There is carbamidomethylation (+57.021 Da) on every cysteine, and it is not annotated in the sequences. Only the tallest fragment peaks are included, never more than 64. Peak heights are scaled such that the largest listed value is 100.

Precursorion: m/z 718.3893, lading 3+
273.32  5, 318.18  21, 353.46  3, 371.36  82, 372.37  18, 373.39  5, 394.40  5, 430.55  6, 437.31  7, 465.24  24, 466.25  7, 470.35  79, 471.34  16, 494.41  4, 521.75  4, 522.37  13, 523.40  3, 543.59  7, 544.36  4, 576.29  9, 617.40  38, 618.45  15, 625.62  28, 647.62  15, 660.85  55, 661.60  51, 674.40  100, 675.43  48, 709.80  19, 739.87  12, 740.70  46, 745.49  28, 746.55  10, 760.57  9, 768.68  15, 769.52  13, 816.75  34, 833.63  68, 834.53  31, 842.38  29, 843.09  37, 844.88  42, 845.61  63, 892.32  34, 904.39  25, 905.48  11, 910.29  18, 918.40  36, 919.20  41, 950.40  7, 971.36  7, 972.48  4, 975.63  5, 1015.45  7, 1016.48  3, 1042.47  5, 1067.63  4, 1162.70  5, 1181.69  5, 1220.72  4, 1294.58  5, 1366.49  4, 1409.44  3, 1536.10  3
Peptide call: GFIFGPTLAYNLNAGFVPVR (confidence 99%)
Modifications: none
Mass error: -0.4 ppm
Backbone bonds with an ion: 13 of 19
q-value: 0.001
Protein: Adenine phosphoribosyltransferase (apt, B1XL39)
Precursor neutral mass: 2152.146 Da
Order not shown by the fragments: G1-I3, P6-L8, P18-R20
Ions assigned:
273.32  5 "unknown", 318.18  21 "b3", 353.46  3 "unknown", 371.36  82 "y3", 372.37  18 "y3 isotope", 373.39  5 "unknown", 394.40  5 "unknown", 430.55  6 "unknown", 437.31  7 "a4", 465.24  24 "b4", 466.25  7 "b4 isotope", 470.35  79 "y4", 471.34  16 "y4 isotope", 494.41  4 "unknown", 521.75  4 "unknown", 522.37  13 "b5", 523.40  3 "b5 isotope", 543.59  7 "unknown", 544.36  4 "unknown", 576.29  9 "unknown", 617.40  38 "y5", 618.45  15 "y5 isotope", 625.62  28 "y11++", 647.62  15 "b12++", 660.85  55 "y12++", 661.60  51 "unknown", 674.40  100 "y6", 675.43  48 "y6 isotope", 709.80  19 "unknown", 739.87  12 "unknown", 740.70  46 "b14++", 745.49  28 "y7", 746.55  10 "y7 isotope", 760.57  9 "unknown", 768.68  15 "unknown", 769.52  13 "unknown", 816.75  34 "y15++", 833.63  68 "b16-H2O++ or b8", 834.53  31 "unknown", 842.38  29 "b16++ or y8-NH3", 843.09  37 "unknown", 844.88  42 "y16++", 845.61  63 "unknown", 892.32  34 "b17++", 904.39  25 "b9", 905.48  11 "b9 isotope", 910.29  18 "unknown", 918.40  36 "y17++", 919.20  41 "unknown", 950.40  7 "unknown", 971.36  7 "unknown", 972.48  4 "unknown", 975.63  5 "unknown", 1015.45  7 "unknown", 1016.48  3 "unknown", 1042.47  5 "unknown", 1067.63  4 "b10", 1162.70  5 "unknown", 1181.69  5 "b11", 1220.72  4 "unknown", 1294.58  5 "b12", 1366.49  4 "unknown", 1409.44  3 "unknown", 1536.10  3 "unknown"

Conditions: Species in the dataset: Synechococcus sp. and Picosynechococcus sp. PCC 7002. Sample conditions: strain: PCC 7002; material: cells; medium: A+ medium, 37 °C, continuous light; treatment: biotin-phenol 2.5 mM 30 min then H2O2 10 mM 1 min (APEX2 labelling); extract: streptavidin enrichment of biotinylated proteins, on-bead trypsin digest. The protein sample was treated with trypsin for digestion. Which instrument? Q Exactive HF-X. MS2 resolution: low (0.5 m/z tolerance).